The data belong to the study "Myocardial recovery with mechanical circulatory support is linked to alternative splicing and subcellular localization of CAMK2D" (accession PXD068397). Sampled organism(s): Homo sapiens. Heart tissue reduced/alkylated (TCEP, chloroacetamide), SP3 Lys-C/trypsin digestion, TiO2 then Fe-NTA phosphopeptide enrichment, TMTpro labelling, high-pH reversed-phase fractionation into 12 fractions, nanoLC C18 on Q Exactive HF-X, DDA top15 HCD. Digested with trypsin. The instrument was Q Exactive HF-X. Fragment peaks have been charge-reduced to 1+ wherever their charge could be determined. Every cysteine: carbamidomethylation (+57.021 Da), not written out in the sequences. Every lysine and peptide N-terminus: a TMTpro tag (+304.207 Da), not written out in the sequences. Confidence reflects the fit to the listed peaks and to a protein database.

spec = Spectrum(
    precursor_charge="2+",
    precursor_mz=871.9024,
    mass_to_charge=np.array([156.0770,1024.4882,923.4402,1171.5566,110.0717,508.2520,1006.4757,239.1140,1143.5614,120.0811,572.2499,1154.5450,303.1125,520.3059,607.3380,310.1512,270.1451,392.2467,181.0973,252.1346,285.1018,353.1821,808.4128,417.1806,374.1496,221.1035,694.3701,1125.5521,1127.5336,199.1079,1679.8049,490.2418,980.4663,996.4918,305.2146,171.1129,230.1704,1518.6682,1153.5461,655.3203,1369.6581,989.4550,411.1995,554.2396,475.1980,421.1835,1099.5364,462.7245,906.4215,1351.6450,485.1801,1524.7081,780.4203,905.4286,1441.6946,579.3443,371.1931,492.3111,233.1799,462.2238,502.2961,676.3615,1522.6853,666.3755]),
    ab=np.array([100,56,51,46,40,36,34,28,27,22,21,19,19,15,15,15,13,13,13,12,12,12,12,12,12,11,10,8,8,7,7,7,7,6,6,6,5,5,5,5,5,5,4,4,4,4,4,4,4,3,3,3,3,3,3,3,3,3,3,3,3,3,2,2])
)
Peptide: SQSSNDTFPTAM(ox)H (prob. 99%)
Modified residues: oxidation on M12
Calculated monoisotopic mass: 1741.7902 Da
Mass error: +0.0 ppm
Intensity explained: 85%
Neutral mass: 1741.790 Da
Residues whose order the peaks leave open: none
Fragment matches: y1 156.0770, b7 1024.4882, b6 923.4402, b8 1171.5566, imm(H) 110.0717, y5-CH4SO 508.2520, b7-H2O 1006.4757, y2-CH4SO 239.1140, a8 1143.5614, imm(F) 120.0811, y5 572.2499, y2 303.1125, b2 520.3059, b3 607.3380, y3-CH4SO 310.1512, internal PTA 270.1451, b1 392.2467, internal PT-H2O 181.0973, internal PTA-H2O 252.1346, y2-H2O 285.1018, b5 808.4128, internal PTAM(ox) 417.1806, y3 374.1496, b4 694.3701, internal PT 199.1079, a7 996.4918, tag ion 305.2146, internal PT-CO 171.1129, b8-H2O 1153.5461, y6-CH4SO 655.3203, b10 1369.6581, y4-CH4SO 411.1995, y5-H2O 554.2396, y4 475.1980, b6-NH3 906.4215, b10-H2O 1351.6450, a5 780.4203, b6-H2O 905.4286, a3 579.3443, a2 492.3111, b2-H2O 502.2961, b4-H2O 676.3615, a4 666.3755